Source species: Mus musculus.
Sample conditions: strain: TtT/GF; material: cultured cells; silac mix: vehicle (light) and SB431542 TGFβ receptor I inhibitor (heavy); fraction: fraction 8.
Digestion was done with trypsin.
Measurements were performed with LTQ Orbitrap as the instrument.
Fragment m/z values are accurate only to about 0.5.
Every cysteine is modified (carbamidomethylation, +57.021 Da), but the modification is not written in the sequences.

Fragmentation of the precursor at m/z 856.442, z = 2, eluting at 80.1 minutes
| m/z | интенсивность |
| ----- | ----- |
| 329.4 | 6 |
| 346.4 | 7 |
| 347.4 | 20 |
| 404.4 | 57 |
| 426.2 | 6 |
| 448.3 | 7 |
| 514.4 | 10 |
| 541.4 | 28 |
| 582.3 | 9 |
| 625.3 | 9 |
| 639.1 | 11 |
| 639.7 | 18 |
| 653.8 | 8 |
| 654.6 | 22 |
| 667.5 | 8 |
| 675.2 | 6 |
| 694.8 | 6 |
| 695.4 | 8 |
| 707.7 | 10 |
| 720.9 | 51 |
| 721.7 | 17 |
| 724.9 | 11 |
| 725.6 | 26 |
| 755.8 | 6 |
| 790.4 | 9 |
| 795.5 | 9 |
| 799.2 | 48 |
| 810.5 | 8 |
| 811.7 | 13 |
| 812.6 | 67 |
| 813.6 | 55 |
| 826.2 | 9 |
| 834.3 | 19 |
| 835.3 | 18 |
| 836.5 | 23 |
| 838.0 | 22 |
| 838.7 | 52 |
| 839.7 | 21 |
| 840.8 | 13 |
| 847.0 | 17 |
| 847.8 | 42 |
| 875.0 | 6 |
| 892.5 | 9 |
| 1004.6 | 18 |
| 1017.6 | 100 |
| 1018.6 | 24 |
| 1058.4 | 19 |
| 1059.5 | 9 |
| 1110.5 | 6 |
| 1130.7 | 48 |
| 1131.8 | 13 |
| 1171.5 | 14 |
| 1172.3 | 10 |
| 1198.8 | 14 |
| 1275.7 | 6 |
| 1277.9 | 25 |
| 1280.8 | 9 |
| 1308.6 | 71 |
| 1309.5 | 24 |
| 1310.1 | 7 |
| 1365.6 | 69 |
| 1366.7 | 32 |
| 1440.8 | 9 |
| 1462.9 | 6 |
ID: DGVYFLYEALHGPPK[+6.0201], confident, 99%
Mods: a heavy SILAC label on K15
Calculated mass: 1710.8713 Da
Backbone bonds with an ion: 11 of 14
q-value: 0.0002
Protein's organism: Mus musculus
Measured neutral mass: 1710.869 Da
Assignments:
- y3, 347.4
- y4, 404.4
- y5, 541.4
- y6, 654.6
- y7, 725.6
- y9, 1017.6
- y10, 1130.7
- y11, 1277.9
- y11++, 639.7
- y12, 1440.8
- y12++, 720.9
- y14++, 799.2
- b5, 582.3
- b6, 695.4
- b9, 1058.4
- b10, 1171.5
- b11, 1308.6
- b12, 1365.6
- b13, 1462.9
- y3-H2O, 329.4
- y8-H2O, 836.5
- a6, 667.5
- precursor-H2O++, 847.8
- y9 M+1, 1018.6
- b9 M+1, 1059.5
- y10 M+1, 1131.8
- b10 M+1, 1172.3
- b11 M+1, 1309.5
- b12 M+1, 1366.7